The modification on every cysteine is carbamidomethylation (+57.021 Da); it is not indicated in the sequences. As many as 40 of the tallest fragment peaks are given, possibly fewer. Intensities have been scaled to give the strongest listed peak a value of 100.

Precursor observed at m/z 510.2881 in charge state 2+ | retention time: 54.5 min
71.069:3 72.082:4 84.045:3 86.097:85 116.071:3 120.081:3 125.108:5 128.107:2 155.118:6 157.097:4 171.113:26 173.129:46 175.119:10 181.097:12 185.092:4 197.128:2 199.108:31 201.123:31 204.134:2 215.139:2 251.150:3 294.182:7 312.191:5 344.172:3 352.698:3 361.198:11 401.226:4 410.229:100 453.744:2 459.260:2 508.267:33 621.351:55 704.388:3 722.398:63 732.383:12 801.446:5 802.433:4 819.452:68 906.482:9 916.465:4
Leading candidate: LSPTLFWR
Confidence in the match: firm, 99%
Modifications: none; Precursor error: +1.6 ppm; Intensity explained: 93%; Cleavages seen: 7 of 7; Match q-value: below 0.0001; Neutral mass: 1018.562 Da; Residues whose order the peaks leave open: none
Peak annotations: 175.119 is y1; 361.198 is y2; 508.267 is y3; 621.351 is y4; 722.398 is y5; 819.452 is y6; 410.229 is y6^2; 906.482 is y7; 453.744 is y7^2; 201.123 is b2; 344.172 is y2-NH3; 704.388 is y5-H2O; 352.698 is y5-H2O^2; 801.446 is y6-H2O; 401.226 is y6-H2O^2; 173.129 is a2; 157.097 is int(SP-CO); 171.113 is int(PT-CO); 181.097 is int(PT-H2O); 185.092 is int(SP); 197.128 is int(TL-H2O); 199.108 is int(PT); 215.139 is int(TL); 294.182 is int(PTL-H2O); 312.191 is int(PTL); 459.260 is int(PTLF); 86.097 is imm. L/I; 120.081 is imm. F

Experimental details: The sample analysed here came from Photorhabdus laumondii. Enzyme used for proteolysis: trypsin. What were the spectra measured on? Q Exactive.